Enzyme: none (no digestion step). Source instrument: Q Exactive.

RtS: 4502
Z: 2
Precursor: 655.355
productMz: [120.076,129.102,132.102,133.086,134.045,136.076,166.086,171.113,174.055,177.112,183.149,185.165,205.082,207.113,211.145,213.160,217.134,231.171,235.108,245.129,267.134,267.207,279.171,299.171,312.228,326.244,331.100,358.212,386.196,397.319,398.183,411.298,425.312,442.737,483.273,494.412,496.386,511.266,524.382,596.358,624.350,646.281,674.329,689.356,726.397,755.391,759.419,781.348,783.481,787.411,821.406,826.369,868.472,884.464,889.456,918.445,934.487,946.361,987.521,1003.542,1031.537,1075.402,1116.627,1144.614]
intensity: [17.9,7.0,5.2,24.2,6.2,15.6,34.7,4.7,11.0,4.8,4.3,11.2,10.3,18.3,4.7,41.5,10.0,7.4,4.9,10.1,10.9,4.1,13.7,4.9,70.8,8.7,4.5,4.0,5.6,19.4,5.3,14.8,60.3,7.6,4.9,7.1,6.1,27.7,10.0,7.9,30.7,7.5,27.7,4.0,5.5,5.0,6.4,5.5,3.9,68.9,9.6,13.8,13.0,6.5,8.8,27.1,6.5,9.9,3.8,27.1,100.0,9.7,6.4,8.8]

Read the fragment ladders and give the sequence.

The 2+ precursor at m/z 655.355 corresponds to a neutral mass of 1308.695 Da.

The b series is read from the N-terminus and starts from a proton (1.007):
b2 211.145: +210.138 = a gap, perhaps L/I + P
b4 511.266: +300.121 = a gap, perhaps H + Y, or N + W
b5 624.350: +113.084 = L/I
b6 787.411: +163.061 = Y
b7 884.464: +97.053 = P
b8 1031.537: +147.073 = F
b9 1144.614: +113.077 = L/I
From the end of the b ladder to the whole peptide (MH+, less water): 147.08 = F

These steps get as far as <210.138><300.121>LYPFLF, leaving the gaps open. L stands for leucine or isoleucine, which have the same mass.

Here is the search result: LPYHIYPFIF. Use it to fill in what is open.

- LP: calculated 210.137, observed 210.138
- YH: calculated 300.122, observed 300.121
The whole peptide comes to 1308.691 Da, against 1308.695 measured.

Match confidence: very high, 99%
Marked peaks: 166.086: y1 | 279.171: y2 | 211.145: b2 | 511.266: b4 | 624.350: b5 | 787.411: b6 | 884.464: b7 | 442.737: b7 2+ | 1031.537: b8 | 1144.614: b9 | 183.149: a2 | 483.273: a4 | 596.358: a5 | 759.419: a6 | 1003.542: a8 | 1116.627: a9 | 358.212: PFI internal | 398.183: PYH internal | 674.329: PYHIY internal | 136.076: imm. Y